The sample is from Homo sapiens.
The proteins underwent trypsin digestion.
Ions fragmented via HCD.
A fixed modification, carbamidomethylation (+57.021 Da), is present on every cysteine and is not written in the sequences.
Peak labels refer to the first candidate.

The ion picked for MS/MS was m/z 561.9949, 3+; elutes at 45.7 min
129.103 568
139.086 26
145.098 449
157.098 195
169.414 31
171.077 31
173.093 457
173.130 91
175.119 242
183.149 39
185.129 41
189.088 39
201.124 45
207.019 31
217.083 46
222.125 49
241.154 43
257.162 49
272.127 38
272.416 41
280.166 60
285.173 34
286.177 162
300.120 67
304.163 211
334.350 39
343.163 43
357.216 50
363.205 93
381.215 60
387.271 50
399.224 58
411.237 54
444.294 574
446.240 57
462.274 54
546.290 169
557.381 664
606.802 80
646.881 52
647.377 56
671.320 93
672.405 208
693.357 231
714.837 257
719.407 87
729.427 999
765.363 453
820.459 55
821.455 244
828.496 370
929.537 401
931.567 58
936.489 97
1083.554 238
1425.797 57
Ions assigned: y7 at 729.427; y5 at 557.381; y4 at 444.294; int(VG-CO) at 129.103; b2 at 173.093; a2 at 145.098; y9 at 929.537; y8 at 828.496; y1 at 175.119; y6 at 672.405; int(VG) at 157.098; b3 at 286.177; int(TV-CO) at 173.130; int(TSPI) at 399.224; b4 at 357.216; y3 at 387.271; y2-NH3 at 257.162; int(TV) at 201.124; int(GDLG) at 343.163; int(AL) at 185.129; int(TS) at 189.088; int(VGD) at 272.127; int(TS-H2O) at 171.077
Best candidate: TALATSPITVGDLGIVR (confident)
Modifications: none | Molecular formula: C74H130N20O24 | Mass error: +3.7 ppm | Cleavages seen: 11 of 16 | Source protein: Probable splicing factor YJU2B (YJU2B, P13994) | Species: Homo sapiens | Precursor neutral mass: 1682.963 Da